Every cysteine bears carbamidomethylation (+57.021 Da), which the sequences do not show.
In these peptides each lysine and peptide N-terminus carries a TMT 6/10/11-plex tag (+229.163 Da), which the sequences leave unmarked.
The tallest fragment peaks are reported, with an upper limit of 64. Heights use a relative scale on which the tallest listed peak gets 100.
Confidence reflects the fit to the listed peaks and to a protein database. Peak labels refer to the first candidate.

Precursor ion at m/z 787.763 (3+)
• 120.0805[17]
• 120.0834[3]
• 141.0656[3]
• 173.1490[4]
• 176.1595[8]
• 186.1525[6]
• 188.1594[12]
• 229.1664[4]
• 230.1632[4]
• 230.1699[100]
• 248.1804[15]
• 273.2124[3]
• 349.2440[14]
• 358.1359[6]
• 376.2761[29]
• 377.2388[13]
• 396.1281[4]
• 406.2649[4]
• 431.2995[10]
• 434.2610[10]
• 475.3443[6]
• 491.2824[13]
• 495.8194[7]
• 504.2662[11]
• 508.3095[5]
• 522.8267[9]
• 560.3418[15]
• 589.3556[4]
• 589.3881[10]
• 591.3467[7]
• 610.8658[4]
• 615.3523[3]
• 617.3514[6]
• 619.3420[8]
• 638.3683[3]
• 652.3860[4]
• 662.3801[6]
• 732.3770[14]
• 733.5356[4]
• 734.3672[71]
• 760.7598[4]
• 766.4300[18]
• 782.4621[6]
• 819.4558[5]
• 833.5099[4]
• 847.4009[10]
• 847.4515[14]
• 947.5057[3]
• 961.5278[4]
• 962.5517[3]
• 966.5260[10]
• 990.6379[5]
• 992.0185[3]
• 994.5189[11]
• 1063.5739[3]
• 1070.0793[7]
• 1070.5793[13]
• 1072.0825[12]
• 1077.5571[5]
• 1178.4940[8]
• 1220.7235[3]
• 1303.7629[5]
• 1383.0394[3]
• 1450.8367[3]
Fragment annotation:
120.0805: imm(F)
230.1699: cleaved tag
349.2440: a1+
358.1359: internal-GGQD
376.2761: y1+
377.2388: b1+
406.2649: a2+
431.2995: y3++
434.2610: b2+
491.2824: b3+
495.8194: y4++
560.3418: y5++
591.3467: a4+
610.8658: y6++
619.3420: b4+
733.5356: y2+
734.3672: b5+
766.4300: prec-CH4SO+++
819.4558: a6+
847.4515: b6+
966.5260: a7+
990.6379: y4+
994.5189: b7+
1077.5571: b8-CH4SO+
1220.7235: y6+
1303.7629: y7-CH4SO+
1450.8367: y8-CH4SO+
Proposed peptides:
#1 FGGQDIFM[Oxidation]TEEQKK, 0.99
Modified residues: oxidation on M8
Formula: C97[13C]12H172N21[15N]3O31S
Calculated mass: 2360.2655 Da
Intensity explained: 64%
Bond coverage: 13 of 13
Neutral mass: 2360.267 Da
Order not fixed by the main ion series: none

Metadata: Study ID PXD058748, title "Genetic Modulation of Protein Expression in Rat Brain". The sample was sourced from Rattus norvegicus. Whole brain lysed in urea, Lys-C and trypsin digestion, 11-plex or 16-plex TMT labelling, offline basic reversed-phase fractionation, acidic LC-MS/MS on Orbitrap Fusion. Sample conditions: material: whole brain. The digesting enzyme was trypsin. The mass spectrometer used was Orbitrap Fusion, with HCD as the fragmentation method.